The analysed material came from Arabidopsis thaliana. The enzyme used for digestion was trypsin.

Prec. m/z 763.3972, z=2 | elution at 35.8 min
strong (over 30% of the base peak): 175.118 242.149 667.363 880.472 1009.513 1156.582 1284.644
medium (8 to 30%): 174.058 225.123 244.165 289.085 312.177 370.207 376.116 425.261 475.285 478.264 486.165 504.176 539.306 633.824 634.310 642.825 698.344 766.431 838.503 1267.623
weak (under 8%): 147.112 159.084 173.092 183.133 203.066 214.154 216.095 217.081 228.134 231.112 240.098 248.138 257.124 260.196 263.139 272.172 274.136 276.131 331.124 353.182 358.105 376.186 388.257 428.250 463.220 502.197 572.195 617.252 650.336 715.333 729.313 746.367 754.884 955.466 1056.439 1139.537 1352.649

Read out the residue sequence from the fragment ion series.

With a charge of 2+, the precursor at m/z 763.3972 amounts to 1524.780 Da as a neutral molecule.

The y series is read from the C-terminus and starts from water plus a proton (19.018):
y1 175.118: +156.100 = R
y2 312.177: +137.059 = H
y3 425.261: +113.084 = L/I
y4 539.306: +114.045 = N
y5 667.363: +128.057 = Q
y6 766.431: +99.068 = V
y7 880.472: +114.041 = N
y8 1009.513: +129.041 = E
y9 1156.582: +147.069 = F
y10 1284.644: +128.062 = Q
The whole peptide (MH+) lies 241.14 above the last y ion, matching maybe L/I + Q; order not shown

b ladder, read from the N-terminal end, beginning with a proton (1.007):
b2 242.149: +241.142 = maybe L/I + Q; order not shown
b3 370.207: +128.058 = Q

Putting the steps together: [gap 241.142]QFENVQNLHR. This is not a full sequence. Mass does not tell L from I, so L stands for either.

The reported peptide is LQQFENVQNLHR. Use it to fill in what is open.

- LQ: calculated 241.143, observed 241.142
The peptide's calculated mass is 1524.780 Da.

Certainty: confident
Peak assignments: y(1) 175.118, a(2) 214.154, b(2)-17 225.123, int. VQ 228.134, b(2) 242.149, int. QF-28 248.138, int. QQ 257.124, int. QF 276.131, y(2) 312.177, b(3)-17 353.182, b(3) 370.207, y(3) 425.261, y(4) 539.306, y(10)-18^2 633.824, y(10)-17^2 634.310, y(10)^2 642.825, y(5)-17 650.336, y(5) 667.363, y(11)-17^2 698.344, parent-17^2 754.884, y(6) 766.431, y(7) 880.472, y(8) 1009.513, y(9) 1156.582, y(10)-17 1267.623, y(10) 1284.644